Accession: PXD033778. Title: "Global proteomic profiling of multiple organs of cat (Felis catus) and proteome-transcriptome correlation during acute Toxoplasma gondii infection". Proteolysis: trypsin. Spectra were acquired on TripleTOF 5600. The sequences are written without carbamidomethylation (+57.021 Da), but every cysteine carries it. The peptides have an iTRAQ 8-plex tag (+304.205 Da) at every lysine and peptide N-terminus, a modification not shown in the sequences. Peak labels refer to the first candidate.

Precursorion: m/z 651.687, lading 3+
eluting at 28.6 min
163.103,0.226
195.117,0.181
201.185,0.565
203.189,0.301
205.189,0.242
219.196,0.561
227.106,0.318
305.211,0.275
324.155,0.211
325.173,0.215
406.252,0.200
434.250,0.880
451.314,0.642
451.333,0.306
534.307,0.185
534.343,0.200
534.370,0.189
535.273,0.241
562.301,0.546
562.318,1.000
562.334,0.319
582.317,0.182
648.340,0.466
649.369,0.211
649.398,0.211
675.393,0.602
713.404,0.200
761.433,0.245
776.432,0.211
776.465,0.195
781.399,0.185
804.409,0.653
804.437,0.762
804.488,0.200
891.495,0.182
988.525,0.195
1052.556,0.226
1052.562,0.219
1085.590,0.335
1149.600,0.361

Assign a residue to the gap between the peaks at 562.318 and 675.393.
Taking the difference yields 113.075, in agreement with leucine or isoleucine (L/I), residue mass 113.084.

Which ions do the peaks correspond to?
y1 +K 451.314
y6 1052.562
y7 +P 1149.600
b1 +E 434.250
b2 +Q 562.318
b3 +L 675.393
b4 +E 804.437
a1 406.252
a2 534.307
EPP internal 324.155
tag ion 305.211

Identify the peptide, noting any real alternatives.
EQLEPPEIDM(ox)K
Conf.: 99%
Alternatives: -

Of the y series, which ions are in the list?
y1, y6 and y7.